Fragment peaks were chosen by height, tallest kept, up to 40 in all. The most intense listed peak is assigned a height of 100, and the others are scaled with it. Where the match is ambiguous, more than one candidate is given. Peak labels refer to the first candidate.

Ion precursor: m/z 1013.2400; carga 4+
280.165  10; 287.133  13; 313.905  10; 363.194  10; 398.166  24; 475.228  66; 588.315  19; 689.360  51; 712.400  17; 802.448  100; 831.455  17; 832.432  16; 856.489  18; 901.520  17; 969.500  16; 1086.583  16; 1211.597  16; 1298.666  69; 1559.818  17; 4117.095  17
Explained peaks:
287.13	y2-NH3
398.17	internal-PDGQ
475.23	y4
588.32	y5
689.36	y6
802.45	y7
901.52	y8
1086.58	y10
1211.60	y22++
1298.67	y12
What it could be:
* YVALDFEQEMATAASSSSLEKSYELPDGQVITIGNER isolated at M+1, probability 55%

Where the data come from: The sample material stems from Homo sapiens. The sample: material: colon mucosa biopsy (sigmoid); clinical group: ulcerative colitis (non-inflamed tissue); method: nanoLC C18, Q Exactive Plus, positive DDA, label-free. Fragmentation: HCD.